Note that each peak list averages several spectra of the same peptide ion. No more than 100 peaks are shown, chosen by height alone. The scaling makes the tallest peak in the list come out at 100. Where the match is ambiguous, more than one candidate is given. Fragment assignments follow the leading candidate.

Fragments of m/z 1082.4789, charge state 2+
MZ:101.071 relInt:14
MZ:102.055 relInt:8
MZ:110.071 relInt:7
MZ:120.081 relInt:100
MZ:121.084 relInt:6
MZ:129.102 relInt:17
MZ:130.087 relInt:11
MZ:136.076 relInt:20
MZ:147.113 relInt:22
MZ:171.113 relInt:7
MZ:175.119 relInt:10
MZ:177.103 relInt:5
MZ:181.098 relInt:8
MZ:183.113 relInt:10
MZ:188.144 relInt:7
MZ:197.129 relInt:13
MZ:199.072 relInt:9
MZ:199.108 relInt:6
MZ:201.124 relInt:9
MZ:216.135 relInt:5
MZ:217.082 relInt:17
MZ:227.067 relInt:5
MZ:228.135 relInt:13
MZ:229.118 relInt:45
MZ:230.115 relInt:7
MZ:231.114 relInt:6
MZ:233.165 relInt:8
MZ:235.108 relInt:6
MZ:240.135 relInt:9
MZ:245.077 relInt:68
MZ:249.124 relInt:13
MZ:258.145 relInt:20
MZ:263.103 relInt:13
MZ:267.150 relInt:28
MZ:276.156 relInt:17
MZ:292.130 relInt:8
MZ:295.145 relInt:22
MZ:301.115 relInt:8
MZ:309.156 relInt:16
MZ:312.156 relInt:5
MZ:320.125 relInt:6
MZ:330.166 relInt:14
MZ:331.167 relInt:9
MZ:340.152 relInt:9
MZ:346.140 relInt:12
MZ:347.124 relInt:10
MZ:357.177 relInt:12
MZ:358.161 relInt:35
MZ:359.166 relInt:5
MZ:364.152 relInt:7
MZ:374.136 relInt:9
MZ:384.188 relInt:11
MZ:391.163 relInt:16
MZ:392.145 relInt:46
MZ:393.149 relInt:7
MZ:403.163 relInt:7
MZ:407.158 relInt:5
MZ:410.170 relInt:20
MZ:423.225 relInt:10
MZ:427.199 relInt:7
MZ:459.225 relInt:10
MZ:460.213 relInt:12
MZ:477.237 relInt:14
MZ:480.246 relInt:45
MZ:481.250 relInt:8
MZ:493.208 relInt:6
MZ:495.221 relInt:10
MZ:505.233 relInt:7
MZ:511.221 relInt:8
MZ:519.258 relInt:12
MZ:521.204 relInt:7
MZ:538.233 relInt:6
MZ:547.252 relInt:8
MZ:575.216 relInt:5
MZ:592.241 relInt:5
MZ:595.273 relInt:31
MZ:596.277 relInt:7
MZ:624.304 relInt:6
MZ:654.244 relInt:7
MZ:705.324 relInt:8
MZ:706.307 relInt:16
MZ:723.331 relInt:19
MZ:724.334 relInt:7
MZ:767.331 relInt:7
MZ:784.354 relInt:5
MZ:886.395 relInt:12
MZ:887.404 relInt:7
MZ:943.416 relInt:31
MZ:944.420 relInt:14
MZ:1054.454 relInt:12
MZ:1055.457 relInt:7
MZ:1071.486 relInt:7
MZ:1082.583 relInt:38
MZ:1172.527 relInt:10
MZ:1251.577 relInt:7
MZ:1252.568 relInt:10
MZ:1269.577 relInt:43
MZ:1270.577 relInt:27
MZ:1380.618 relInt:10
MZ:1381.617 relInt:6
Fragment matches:
101.071	immonium Q
102.055	immonium E
120.081	immonium F
121.084	immonium F isotope
129.102	y1-18
130.087	y1-17
136.076	immonium Y
147.113	y1
171.113	internal PT-28
181.098	internal PT-18
199.108	internal PT
201.124	a2
217.082	internal N[+0.9840]E-28
227.067	internal N[+0.9840]E-18
229.118	b2
230.115	internal TQ
235.108	internal FD-28
245.077	internal N[+0.9840]E
258.145	y2-18
263.103	internal FD
267.150	internal FF-28
276.156	y2
292.130	internal YQ
295.145	internal FF
301.115	internal QDG
320.125	internal DGF
330.166	a3
340.152	b3-18
358.161	b3
359.166	b3 isotope
374.136	internal N[+0.9840]EF-18
384.188	internal PTQG
391.163	internal FDQ
392.145	internal N[+0.9840]EF
393.149	internal N[+0.9840]EF isotope
407.158	internal YQD
410.170	internal FFD
423.225	y3
477.237	a4
480.246	y4
481.250	y4 isotope
505.233	b4
538.233	internal FFDQ
547.252	internal PTQGY
595.273	y5
596.277	y5 isotope
705.324	y6-18
706.307	y6-17
723.331	y6
724.334	y6 isotope
767.331	b6
886.395	y7
887.404	y7 isotope
943.416	y8
944.420	y8 isotope
1054.454	y9-17
1055.457	y9-17 isotope
1071.486	y9
1172.527	y10
1251.577	y11-18
1252.568	y11-18 isotope
1269.577	y11
1270.577	y11 isotope
1380.618	y12-17
1381.617	y12-17 isotope
Candidates:
#1 IN[+0.9840]EFFDQPTQGYQDGFEK: almost certain
Mods: deamidation on N2
Elemental formula: C98H134N22O34
Matched intensity: 76%
Source protein: Methyl-accepting chemotaxis protein I (tsr, P02942)
Protein positions: 148-165
Protein's organism: Escherichia coli
Residues whose order the peaks leave open: I1-N2, F5-D6

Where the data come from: Sample origin: Escherichia coli. Dissociation method: HCD.